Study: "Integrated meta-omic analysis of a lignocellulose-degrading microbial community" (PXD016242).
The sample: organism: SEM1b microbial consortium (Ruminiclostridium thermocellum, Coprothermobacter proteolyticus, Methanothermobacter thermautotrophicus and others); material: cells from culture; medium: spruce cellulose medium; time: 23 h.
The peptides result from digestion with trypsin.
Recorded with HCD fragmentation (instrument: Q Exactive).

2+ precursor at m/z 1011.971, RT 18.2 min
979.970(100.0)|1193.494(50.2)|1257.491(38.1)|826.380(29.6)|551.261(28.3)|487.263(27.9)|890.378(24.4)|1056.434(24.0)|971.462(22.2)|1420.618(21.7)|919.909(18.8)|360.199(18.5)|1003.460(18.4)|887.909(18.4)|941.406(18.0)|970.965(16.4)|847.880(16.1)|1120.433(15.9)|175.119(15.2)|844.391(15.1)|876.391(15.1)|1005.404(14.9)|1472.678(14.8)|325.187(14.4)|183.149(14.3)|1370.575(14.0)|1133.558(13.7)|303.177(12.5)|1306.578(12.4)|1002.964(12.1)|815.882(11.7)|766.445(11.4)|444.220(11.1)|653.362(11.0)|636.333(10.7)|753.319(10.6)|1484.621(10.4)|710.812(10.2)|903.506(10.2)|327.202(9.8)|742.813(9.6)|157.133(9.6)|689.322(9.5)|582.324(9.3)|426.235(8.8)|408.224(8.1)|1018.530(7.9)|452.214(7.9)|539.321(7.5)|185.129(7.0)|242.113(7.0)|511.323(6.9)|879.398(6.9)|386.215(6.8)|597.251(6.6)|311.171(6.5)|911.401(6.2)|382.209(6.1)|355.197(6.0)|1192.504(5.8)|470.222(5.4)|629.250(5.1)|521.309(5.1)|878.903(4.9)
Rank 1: ALSGPINIHN[+0.9840]DHSDTM[+15.9949]GAR
Match confidence: secure
PTMs: deamidation on N10 and oxidation on M16
Chemical formula: C82H131N27O31S
Monoisotopic mass: 2021.9225 Da
Share of listed intensity explained: 86%
Cleavages seen: 14 of 18
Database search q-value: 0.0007
Peak labels:
157.13  a2
175.12  y1
185.13  b2
242.11  SGP internal
303.18  y3
311.17  b4-H2O
325.19  PIN internal
355.20  LSGP internal
382.21  GPIN internal
386.22  y4-CH4SO
408.22  b5-H2O
426.24  b5
487.26  y5-CH4SO
511.32  a6
521.31  b6-H2O
539.32  b6
551.26  y5
597.25  y11-CH4SO 2+
629.25  y11 2+
636.33  b7-NH3
653.36  b7
689.32  y7-CH4SO
710.81  y13-CH4SO 2+
742.81  y13 2+
753.32  y7
766.45  b8
815.88  y15-CH4SO 2+
826.38  y8-CH4SO
844.39  y16-CH4SO 2+
847.88  y15 2+
876.39  y16 2+
887.91  y17-CH4SO 2+
890.38  y8
903.51  b9
911.40  y17-NH3 2+
919.91  y17 2+
941.41  y9-CH4SO
979.97  precursor-CH4SO 2+
1002.96  precursor-H2O 2+
1003.46  precursor-NH3 2+
1005.40  y9
1018.53  b10
1056.43  y10-CH4SO
1120.43  y10
1133.56  b11
1193.49  y11-CH4SO
1257.49  y11
1306.58  y12-CH4SO
1370.58  y12
1420.62  y13-CH4SO
1472.68  b14
1484.62  y13